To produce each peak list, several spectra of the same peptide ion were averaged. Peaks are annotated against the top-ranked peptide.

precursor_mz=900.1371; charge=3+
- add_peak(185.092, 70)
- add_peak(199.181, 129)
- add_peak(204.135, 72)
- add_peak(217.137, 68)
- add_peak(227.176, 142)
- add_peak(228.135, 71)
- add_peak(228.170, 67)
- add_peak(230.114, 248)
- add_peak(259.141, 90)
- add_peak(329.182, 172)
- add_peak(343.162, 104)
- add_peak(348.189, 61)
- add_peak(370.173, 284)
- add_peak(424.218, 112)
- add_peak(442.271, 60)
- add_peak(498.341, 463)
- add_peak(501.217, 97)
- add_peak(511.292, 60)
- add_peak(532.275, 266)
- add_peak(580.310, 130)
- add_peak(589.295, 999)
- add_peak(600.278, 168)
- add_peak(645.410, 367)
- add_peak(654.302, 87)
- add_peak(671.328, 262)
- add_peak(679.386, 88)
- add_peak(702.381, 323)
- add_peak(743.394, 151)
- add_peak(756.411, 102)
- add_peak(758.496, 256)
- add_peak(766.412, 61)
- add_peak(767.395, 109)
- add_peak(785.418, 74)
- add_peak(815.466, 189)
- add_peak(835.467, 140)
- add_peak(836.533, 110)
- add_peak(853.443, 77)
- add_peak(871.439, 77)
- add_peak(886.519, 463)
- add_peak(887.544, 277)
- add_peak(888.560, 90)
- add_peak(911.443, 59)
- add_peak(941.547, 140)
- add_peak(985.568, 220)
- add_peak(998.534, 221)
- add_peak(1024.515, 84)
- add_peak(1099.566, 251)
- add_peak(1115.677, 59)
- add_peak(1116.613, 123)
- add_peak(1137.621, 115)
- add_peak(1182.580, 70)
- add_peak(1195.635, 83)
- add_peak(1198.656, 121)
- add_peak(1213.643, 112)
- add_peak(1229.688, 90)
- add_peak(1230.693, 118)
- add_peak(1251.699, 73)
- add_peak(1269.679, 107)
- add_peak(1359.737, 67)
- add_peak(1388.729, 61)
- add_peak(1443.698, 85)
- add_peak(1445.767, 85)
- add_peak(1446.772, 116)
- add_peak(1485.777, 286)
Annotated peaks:
mz,ion
185.092,internal-PS
199.181,internal-LL-28
204.135,y2
227.176,internal-LL
228.135,internal-QV
230.114,b2
329.182,b3
348.189,y4
370.173,internal-PSGQ
442.271,b4
501.217,internal-PSGQM
532.275,y6
589.295,y7
600.278,internal-PSGQMV
702.381,y8
743.394,y16^2+
767.395,b7-18
785.418,b7
815.466,y9
985.568,y11
1116.613,y12
1195.635,b11-18
1213.643,b11
1388.729,y15
1485.777,y16
Putative peptide: TQVLN(deam)DISLDIPSGQMVALLGPSGSGK (confident, 99%)
Modified residues: deamidation on N5 | Theoretical neutral mass: 2697.3895 Da | Intensity explained: 46% | Residues whose order the peaks leave open: T1-Q2, N5-I7, S8-I11, S13-Q15, V17-A18, P22-S23, G24-S25, G26-K27

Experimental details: The sample was taken from Escherichia coli. Fragmentation by HCD.